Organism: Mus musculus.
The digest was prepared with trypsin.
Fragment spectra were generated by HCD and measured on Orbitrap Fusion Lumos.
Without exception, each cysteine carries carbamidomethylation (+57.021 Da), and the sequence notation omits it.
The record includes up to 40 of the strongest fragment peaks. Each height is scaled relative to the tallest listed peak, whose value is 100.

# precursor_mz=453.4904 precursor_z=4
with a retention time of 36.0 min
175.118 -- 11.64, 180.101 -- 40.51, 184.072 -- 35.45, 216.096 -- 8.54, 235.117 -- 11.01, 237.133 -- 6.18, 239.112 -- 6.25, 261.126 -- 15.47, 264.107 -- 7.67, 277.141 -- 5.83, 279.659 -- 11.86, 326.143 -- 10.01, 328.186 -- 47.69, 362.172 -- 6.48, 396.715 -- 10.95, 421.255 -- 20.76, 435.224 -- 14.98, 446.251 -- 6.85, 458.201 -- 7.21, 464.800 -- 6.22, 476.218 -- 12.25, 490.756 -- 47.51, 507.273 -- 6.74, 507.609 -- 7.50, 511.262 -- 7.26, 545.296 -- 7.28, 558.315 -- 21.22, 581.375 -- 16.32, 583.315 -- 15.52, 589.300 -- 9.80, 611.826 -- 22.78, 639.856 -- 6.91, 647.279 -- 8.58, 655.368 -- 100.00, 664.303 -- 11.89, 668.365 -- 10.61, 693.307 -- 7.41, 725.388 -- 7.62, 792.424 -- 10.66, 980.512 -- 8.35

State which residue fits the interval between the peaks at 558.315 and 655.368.
That is a gap of 97.053, so it matches proline (P) (residue mass 97.053).

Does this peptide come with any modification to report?
Yes, the peptide carries oxidation on M2 and a diglycine remnant of ubiquitin on K6.

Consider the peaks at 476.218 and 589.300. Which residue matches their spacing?
The residue mass of leucine or isoleucine (L/I) is 113.084, which matches the gap of 113.082.

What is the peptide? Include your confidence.
LM(ox)TNLK(gg)STHPHFVR
Confidence: 99%

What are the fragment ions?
{"175.118": "y(1) +R", "421.255": "y(3) +FV", "558.315": "y(4) +H", "279.659": "y(4)++", "655.368": "y(5) +P", "328.186": "y(5)++", "792.424": "y(6) +H", "396.715": "y(6)++", "980.512": "y(8) +ST", "490.756": "y(8)++", "611.826": "y(9)++ +K(gg)", "668.365": "y(10)++ +L", "725.388": "y(11)++ +N", "261.126": "b(2) +LM(ox)", "362.172": "b(3) +T", "476.218": "b(4) +N", "589.300": "b(5) +L", "458.201": "b(4)-H2O", "216.096": "int(TN)", "235.117": "int(HP)", "239.112": "int(TH)", "326.143": "int(STH)"}

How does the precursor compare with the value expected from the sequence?
Error in ppm: +0.9 (calculated m/z 453.4900).

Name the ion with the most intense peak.
m/z 655.368, ion y(5), the last 5 residues (PHFVR), charge 1+.